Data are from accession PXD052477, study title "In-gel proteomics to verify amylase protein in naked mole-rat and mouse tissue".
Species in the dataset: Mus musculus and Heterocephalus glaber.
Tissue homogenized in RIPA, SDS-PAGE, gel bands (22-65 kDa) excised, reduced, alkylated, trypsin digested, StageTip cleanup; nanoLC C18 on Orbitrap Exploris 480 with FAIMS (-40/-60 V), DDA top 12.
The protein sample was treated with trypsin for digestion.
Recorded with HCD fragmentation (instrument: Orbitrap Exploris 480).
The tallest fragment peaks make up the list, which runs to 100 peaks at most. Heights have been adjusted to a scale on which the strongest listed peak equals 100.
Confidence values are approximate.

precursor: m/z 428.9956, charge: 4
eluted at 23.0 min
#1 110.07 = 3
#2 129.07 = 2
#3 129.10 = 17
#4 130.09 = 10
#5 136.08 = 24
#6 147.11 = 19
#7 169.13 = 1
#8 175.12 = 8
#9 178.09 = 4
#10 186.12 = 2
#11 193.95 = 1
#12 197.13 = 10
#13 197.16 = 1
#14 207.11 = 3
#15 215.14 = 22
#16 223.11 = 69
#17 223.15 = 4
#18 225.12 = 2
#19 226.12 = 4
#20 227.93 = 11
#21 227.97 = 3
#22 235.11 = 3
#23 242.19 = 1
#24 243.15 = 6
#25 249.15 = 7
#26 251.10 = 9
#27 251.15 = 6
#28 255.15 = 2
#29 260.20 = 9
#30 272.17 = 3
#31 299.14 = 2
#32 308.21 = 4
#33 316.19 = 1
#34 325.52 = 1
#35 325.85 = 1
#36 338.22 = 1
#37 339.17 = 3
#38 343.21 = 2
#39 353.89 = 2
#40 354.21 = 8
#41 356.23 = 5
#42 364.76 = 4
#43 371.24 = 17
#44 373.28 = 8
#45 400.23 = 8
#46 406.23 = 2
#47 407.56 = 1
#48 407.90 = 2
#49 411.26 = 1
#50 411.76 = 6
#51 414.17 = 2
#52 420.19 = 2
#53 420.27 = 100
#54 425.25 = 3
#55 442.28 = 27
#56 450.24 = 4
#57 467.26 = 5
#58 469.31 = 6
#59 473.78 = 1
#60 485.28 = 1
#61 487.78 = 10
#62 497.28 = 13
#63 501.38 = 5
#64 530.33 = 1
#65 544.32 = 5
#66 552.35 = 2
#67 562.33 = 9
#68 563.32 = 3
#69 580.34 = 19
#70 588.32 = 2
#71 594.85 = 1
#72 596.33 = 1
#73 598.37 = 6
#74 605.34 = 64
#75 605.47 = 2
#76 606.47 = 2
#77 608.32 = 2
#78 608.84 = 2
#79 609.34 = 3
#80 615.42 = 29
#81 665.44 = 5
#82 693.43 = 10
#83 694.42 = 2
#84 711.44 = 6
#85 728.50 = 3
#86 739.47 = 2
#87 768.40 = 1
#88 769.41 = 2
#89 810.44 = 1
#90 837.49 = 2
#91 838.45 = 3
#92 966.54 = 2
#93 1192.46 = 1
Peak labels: 175.12 (y1), 272.17 (y2), 343.21 (y3), 400.23 (y4), 497.28 (y5), 249.15 (y5^2), 810.44 (y8), 251.15 (b2), 487.78 (b9^2), 325.52 (b9^3), 544.32 (b10^2), 608.84 (b11^2), 406.23 (b11^3), 255.15 (y2-NH3), 608.32 (y6-H2O), 223.15 (a2), 110.07 (Imm-H), 325.85 (b9^3 iso1), 609.34 (b11^2 iso1)
Call: HLKPGDRVAIEPGAPR (prob. 90%)
Theoretical neutral mass: 1711.9482 Da
Intensity explained: 12%
Bonds covered: 9 of 15
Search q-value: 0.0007
From protein: Sorbitol dehydrogenase (Sord, G5BF71)
Position in protein: 85-100
Species: Heterocephalus glaber
Neutral mass: 1711.953 Da